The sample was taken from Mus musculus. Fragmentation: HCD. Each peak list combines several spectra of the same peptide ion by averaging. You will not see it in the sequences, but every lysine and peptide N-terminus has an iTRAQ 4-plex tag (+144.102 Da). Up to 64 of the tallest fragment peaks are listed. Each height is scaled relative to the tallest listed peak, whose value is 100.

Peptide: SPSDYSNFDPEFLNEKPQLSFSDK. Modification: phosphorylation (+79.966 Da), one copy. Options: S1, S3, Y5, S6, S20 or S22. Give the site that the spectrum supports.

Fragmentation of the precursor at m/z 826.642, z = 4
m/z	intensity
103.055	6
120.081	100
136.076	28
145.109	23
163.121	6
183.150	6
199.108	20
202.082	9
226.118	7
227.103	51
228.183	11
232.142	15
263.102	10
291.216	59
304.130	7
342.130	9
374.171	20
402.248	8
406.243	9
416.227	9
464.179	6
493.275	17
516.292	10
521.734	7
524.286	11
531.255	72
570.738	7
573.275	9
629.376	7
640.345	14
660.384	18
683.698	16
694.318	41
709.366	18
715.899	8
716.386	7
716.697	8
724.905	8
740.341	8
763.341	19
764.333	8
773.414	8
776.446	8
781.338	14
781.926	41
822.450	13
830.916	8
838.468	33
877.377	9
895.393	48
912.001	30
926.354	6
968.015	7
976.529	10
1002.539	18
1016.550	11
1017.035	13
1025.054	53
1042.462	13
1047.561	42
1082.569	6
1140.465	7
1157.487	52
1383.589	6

On the basis of y3 at 493.275 and y4 at 640.345, the site that fits is S20, not S22. A modification at S20 accounts for b7 at 895.393, b8 at 1042.462 and b9 at 1157.487, whereas one at S6 does not. A modification at S20 accounts for b5 at 694.318, b7 at 895.393 and b9 at 1157.487, whereas one at Y5 does not. With the modification at S20, the peptide reads SPSDYSNFDPEFLNEKPQLS[Phospho]FSDK.

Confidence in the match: 99%
Assignments: 120.081 = imm(F), 136.076 = imm(Y), 145.109 = cleaved tag, 199.108 = int PE-CO, 202.082 = int SN, 226.118 = int PQ, 227.103 = int PE, 232.142 = b1, 263.102 = int FD, 291.216 = y1, 342.130 = int DPE, 374.171 = int PEF, 402.248 = int EK, 406.243 = y2, 416.227 = b3, 464.179 = int SNFD, 493.275 = y3, 516.292 = int NEK, 524.286 = y8-H3PO4(2+), 531.255 = b4, 573.275 = y8(2+), 629.376 = int LNEK, 640.345 = y4, 660.384 = y9-H3PO4(2+), 694.318 = b5, 709.366 = y9(2+), 724.905 = y10-H3PO4(2+), 763.341 = b6-H2O, 764.333 = b6-H2O iso1, 781.926 = y11-H3PO4(2+), 822.450 = y6-H3PO4, 830.916 = y11(2+), 838.468 = y12-H3PO4(2+), 877.377 = b7-H2O, 895.393 = b7, 912.001 = y13-H3PO4(2+), 976.529 = y14-H3PO4(2+), 1025.054 = y15-H3PO4(2+), 1042.462 = b8, 1047.561 = y8-H3PO4, 1082.569 = y16-H3PO4(2+), 1140.465 = b9-NH3, 1157.487 = b9, 1383.589 = b11